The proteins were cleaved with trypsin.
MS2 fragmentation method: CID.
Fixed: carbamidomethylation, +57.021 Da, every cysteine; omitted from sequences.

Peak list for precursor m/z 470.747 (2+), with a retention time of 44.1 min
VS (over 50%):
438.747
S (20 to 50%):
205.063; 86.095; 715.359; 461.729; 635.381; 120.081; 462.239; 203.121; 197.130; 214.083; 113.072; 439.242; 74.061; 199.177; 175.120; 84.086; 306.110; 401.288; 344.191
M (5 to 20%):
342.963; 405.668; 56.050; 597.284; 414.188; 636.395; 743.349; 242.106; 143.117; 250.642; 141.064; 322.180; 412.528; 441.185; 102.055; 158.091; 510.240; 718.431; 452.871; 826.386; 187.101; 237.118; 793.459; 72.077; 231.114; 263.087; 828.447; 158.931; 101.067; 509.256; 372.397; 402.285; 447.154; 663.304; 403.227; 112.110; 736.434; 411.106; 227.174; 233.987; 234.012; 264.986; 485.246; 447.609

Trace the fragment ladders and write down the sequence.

The neutral mass of the precursor (m/z 470.747, 2+) is 939.479 Da.

y-ion ladder, read starting at the C-terminus, from H2O plus a proton (19.018):
y1 175.120: +156.102 = R
y3 401.288: +226.168 = a gap consistent with L/I + L/I
y5 635.381: +234.093 = possibly A + Y, or F + S, or H + P (order not shown)
y6 736.434: +101.053 = T
y7 793.459: +57.025 = G
Last y ion to MH+: 147.03 = M(+15.99)

b series, N-terminal residue first, counted from a proton (1.007):
b2 205.063: +204.056 = possibly G + M(+15.99) (order not shown)
b3 306.110: +101.047 = T

Partial sequence: M[Oxidation]GT[gap 234.093][gap 226.168]R.

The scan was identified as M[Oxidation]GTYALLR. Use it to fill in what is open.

234.093 Da is YA, whose residues add up to 234.100.
226.168 Da is LL, whose residues add up to 226.168.
The whole peptide comes to 939.485 Da, against 939.479 measured.

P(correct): 99%
Fragment annotation: 175.120: y1+ +R, 401.288: y3+ +LL, 635.381: y5+ +YA, 736.434: y6+ +T, 793.459: y7+ +G, 205.063: b2+ +M[Oxidation]G, 306.110: b3+ +T, 158.091: y1-NH3+, 718.431: y6-H2O+, 141.064: b2-CH4SO+, 438.747: parent-CH4SO++, 462.239: parent-NH3++, 74.061: imm. T, 86.095: imm. L/I